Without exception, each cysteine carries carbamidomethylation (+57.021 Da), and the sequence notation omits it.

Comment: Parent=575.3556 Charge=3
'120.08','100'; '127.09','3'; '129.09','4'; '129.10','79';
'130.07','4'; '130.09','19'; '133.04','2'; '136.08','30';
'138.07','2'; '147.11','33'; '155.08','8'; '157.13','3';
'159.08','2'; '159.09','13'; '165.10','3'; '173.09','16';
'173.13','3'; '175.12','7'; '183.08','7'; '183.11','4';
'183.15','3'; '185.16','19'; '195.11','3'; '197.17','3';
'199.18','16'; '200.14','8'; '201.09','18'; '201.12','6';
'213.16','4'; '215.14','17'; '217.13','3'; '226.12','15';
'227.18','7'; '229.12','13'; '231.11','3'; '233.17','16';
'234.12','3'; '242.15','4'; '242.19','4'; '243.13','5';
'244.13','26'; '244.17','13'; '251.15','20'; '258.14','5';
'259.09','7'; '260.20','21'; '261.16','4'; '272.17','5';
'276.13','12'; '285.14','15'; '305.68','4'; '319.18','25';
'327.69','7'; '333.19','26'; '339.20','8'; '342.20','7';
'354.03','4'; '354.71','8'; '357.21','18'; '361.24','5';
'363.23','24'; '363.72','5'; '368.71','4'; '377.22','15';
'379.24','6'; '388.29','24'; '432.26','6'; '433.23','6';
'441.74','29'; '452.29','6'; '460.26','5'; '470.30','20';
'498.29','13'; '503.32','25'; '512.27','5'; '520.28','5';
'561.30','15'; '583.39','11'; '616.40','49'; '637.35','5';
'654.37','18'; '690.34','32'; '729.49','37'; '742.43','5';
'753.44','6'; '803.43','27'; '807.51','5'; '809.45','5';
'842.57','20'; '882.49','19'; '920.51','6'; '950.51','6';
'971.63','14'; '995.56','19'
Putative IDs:
1. KLHFQVELLLDKLK (prob. 99%)
Theoretical neutral mass: 1723.0396 Da
Share of listed intensity explained: 62%
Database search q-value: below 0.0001
Neutral mass: 1723.045 Da
Residues whose order the peaks leave open: K1-L2, F4-Q5
Peak assignments:
imm F 120.08
y1-H2O 129.10
y1-NH3 130.09
y1 147.11
internal-LL-CO 199.18
internal-VE-CO 201.12
internal-EL-CO 215.14
internal-LL 227.18
internal-VE 229.12
b2 242.19
internal-EL 243.13
internal-DK 244.13
internal-LH 251.15
y2 260.20
internal-FQ 276.13
internal-HF 285.14
b5-NH3 2+ 319.18
b5 2+ 327.69
internal-VEL 342.20
internal-LDK 357.21
b3-H2O 361.24
b6-NH3 2+ 368.71
b6 2+ 377.22
b3 379.24
y3 388.29
b7-NH3 2+ 433.23
b7 2+ 441.74
internal-LLDK 470.30
b8 2+ 498.29
y4 503.32
internal-HFQV 512.27
y5 616.40
b5 654.37
y6 729.49
b6 753.44
y7 842.57
b7 882.49
b8 995.56

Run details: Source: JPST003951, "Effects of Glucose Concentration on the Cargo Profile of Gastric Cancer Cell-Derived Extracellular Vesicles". The sample material stems from Mus musculus. Recorded for this sample: strain: GAN-KP gastric cancer cells; material: extracellular vesicles from conditioned medium. Protease: trypsin. The spectra were recorded on Q Exactive.